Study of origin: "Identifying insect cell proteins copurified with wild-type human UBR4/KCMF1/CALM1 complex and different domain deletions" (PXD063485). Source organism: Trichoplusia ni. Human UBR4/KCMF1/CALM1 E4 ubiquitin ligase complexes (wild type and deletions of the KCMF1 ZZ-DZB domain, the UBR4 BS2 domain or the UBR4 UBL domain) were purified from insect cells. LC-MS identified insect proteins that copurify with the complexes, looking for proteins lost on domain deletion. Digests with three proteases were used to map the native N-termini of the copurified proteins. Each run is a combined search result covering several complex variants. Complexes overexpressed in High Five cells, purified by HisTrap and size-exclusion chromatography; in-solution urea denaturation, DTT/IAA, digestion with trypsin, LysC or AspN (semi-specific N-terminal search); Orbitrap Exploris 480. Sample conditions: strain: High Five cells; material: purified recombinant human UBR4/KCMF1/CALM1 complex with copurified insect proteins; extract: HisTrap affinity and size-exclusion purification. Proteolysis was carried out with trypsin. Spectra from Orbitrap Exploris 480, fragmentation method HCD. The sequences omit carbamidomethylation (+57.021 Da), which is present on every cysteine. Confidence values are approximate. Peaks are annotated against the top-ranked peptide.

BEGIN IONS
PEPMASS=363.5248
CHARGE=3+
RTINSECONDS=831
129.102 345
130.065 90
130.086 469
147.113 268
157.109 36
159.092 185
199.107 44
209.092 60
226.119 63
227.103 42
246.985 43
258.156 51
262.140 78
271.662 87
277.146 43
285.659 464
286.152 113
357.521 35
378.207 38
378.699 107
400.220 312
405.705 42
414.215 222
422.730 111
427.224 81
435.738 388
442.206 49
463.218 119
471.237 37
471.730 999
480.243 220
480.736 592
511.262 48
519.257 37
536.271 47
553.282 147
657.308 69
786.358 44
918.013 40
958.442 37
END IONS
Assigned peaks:
y(1)	147.11
y(2)	262.14
y(4)	519.26
b(2)	286.15
b(4)^2	285.66
b(5)^2	378.70
b(7)^2	471.73
y(1)-H2O	129.10
y(1)-NH3	130.09
b(4)-NH3	553.28
b(4)-NH3^2	277.15
b(6)-NH3^2	405.71
b(7)-NH3^2	463.22
a(2)	258.16
precursor-H2O^3	357.52
immonium W	159.09
Sequence: REQRWADK (prob. 99%)
Modifications: none; Chemical formula: C46H73N17O14; Calculated monoisotopic mass: 1087.5523 Da; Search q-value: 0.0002; Protein: Small ribosomal subunit protein uS12 (LOC113494599, A0A7E5VKI7); Location: 18-25; Taxon: Trichoplusia ni